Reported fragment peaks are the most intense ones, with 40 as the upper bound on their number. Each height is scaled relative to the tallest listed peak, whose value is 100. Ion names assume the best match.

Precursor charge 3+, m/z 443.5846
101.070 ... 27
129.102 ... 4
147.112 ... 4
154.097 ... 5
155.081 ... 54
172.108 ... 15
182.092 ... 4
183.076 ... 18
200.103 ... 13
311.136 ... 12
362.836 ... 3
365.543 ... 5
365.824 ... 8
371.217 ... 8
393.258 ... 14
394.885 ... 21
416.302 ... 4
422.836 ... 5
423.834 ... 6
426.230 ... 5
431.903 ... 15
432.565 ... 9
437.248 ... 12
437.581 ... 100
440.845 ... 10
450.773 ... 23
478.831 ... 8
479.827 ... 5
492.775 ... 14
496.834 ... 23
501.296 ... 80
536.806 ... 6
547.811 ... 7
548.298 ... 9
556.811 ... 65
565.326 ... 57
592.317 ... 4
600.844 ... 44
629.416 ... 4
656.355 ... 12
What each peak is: {"101.07": "a1", "129.10": "y1-H2O", "147.11": "y1", "172.11": "a2", "182.09": "b2-H2O", "183.08": "b2-NH3", "200.10": "b2", "311.14": "b3-NH3", "393.26": "y6^2+", "416.30": "y3", "437.58": "precursor-H2O^3+", "450.77": "y7^2+", "492.78": "y8-NH3^2+", "501.30": "y8^2+", "556.81": "y9-NH3^2+", "565.33": "y9^2+", "600.84": "y10^2+", "629.42": "y5"}
Candidate: QAQTDRVNLRK
Probability: 99%
Modified residues: none; Formula: C54H97N21O18; Monoisotopic mass: 1327.7320 Da; Precursor mass error: -0.1 ppm; Bond coverage: 8 of 10; Order not fixed by the main ion series: V7-N8, L9-R10

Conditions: Species: Homo sapiens. The data were collected using HCD fragmentation.